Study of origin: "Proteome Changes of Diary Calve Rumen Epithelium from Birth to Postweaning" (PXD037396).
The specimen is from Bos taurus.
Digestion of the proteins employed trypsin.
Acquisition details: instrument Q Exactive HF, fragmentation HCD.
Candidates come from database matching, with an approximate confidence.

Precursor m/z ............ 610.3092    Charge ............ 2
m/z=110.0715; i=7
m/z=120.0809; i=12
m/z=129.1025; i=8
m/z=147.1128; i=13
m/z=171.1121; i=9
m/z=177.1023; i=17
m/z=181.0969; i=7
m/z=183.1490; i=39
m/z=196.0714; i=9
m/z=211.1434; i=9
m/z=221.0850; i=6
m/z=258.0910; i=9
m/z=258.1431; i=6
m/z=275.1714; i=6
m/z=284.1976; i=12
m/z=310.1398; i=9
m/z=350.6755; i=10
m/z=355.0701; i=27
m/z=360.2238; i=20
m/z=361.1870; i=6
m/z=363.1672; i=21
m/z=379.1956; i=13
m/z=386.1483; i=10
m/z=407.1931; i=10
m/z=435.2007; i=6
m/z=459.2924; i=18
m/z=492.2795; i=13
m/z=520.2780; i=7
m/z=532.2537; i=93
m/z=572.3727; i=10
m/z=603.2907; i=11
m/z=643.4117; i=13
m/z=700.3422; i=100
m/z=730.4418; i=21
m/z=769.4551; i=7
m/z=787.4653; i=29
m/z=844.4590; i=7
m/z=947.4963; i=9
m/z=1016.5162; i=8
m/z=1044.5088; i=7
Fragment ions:
147.11,y1 +K
275.17,y2 +Q
435.20,y3 +C[Carbamidomethyl]
532.25,y4 +P
603.29,y5 +A
700.34,y6 +P
350.68,y6^2
310.14,b3 +[Gln->pyro-Glu]-QPT
407.19,b4 +P
520.28,b5 +L
129.10,y1-18
258.14,y2-17
181.10,a2
379.20,a4
492.28,a5
183.15,internal-PL-28
211.14,internal-PL
258.09,internal-PC[Carbamidomethyl]
386.15,internal-PC[Carbamidomethyl]Q
Plausible peptides:
  [Gln->pyro-Glu]-QPTPLPAPC[Carbamidomethyl]QK: firm, 99%
Explained intensity: 58%
Cleavages seen: 8 of 10
Source protein: Involucrin (IVL, A0ABI0P6Q9)
Location: 36-46
Species: Bos taurus
Observed mass: 1218.604 Da
Residues whose order the peaks leave open: Q1-T3